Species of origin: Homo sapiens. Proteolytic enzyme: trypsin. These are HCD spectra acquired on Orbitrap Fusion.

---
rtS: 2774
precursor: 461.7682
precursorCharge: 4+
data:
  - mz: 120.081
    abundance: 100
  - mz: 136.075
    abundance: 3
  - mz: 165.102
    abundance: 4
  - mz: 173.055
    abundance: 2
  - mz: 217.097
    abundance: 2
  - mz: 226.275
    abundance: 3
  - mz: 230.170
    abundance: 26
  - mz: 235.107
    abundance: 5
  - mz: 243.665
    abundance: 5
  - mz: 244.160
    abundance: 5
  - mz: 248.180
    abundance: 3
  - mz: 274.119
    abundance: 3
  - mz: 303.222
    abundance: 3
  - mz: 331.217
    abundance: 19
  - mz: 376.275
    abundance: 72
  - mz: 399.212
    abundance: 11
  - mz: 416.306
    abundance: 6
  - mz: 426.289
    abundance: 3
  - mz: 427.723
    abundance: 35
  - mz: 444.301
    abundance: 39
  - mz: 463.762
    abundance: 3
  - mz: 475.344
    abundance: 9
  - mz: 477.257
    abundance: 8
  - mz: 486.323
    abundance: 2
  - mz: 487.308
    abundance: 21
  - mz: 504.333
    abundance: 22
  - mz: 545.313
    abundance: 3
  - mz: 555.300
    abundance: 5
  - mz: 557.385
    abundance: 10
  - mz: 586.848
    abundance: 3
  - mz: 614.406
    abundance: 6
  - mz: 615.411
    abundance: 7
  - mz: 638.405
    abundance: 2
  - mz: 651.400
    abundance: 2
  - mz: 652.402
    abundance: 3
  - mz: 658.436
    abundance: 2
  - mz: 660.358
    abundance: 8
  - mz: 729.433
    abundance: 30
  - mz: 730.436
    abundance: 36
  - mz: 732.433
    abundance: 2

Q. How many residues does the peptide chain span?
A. Its length is 13 residues.

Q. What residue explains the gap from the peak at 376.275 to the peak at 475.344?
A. Gap 99.069: valine (V), residue mass 99.068.

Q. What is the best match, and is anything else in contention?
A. [+229.1629]-IDAMHGVVGPYVK[+229.1629]
Confidence: 0.99

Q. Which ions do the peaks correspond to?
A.
Y immonium: 136.075
intact tag: 230.170
y1: 376.275
b5^2: 399.212
b6^2: 427.723
y2: 475.344
b7^2: 477.257
b9^2: 555.300
y3: 638.405
b4: 660.358

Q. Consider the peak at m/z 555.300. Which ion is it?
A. The signal at m/z 555.300 is annotated b9^2: the first 9 residues (IDAMHGVVG), charge 2+.

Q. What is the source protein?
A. Phosphoglucomutase-1 (PGM1, P36871), residues 222 to 234.

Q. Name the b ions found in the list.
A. b4, b5, b6, b7 and b9.

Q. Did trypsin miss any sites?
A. None were missed.